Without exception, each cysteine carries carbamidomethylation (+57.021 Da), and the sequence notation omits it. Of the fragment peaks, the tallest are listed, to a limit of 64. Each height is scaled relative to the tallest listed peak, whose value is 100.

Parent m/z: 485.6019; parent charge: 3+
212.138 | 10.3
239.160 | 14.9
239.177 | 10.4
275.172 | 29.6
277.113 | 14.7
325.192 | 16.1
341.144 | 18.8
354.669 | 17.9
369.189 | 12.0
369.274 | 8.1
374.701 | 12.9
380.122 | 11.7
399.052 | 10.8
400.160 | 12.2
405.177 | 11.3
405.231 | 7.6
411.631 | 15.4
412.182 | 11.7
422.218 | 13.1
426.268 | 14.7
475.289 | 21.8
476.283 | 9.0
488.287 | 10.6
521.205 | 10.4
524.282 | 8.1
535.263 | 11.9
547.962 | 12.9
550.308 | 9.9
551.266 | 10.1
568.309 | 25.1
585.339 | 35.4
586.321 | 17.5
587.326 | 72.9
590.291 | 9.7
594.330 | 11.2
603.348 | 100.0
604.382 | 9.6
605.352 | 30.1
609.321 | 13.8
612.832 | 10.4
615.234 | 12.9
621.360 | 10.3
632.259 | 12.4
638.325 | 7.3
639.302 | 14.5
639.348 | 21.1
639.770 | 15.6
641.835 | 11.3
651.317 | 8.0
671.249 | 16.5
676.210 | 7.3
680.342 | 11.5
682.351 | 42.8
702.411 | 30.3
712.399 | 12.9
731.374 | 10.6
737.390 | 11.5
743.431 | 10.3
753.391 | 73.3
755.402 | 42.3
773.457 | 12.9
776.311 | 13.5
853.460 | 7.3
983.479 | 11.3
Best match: NVKPENAVQTVGAK
Estimated probability: 0.90
Lower-ranked matches: -
Modifications: none
Molecular formula: C62H107N19O21
Theoretical neutral mass: 1453.7889 Da
Error: -3.4 ppm
Intensity explained: 39%
Bond coverage: 6 of 13
Organism: Flavobacterium johnsoniae
Residues the ladder does not order: N1-E5, T10-V11, G12-K14
Assigned peaks: 603.348 (y6), 753.391 (b7), 682.351 (b6), 585.339 (y6-H2O), 702.411 (y7), 275.172 (y3), 568.309 (b5), 475.289 (y5), 341.144 (int PEN), 586.321 (y6-NH3), 325.192 (b3-NH3), 773.457 (y8), 412.182 (int PENA), 612.832 (y12-NH3++)

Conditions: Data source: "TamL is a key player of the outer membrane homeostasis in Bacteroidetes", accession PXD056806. In terms of species, the sample is from Flavobacterium johnsoniae. Conditions of this sample: medium: CYE medium. Peptides were produced with trypsin as the protease. Instrument for these spectra: timsTOF Pro.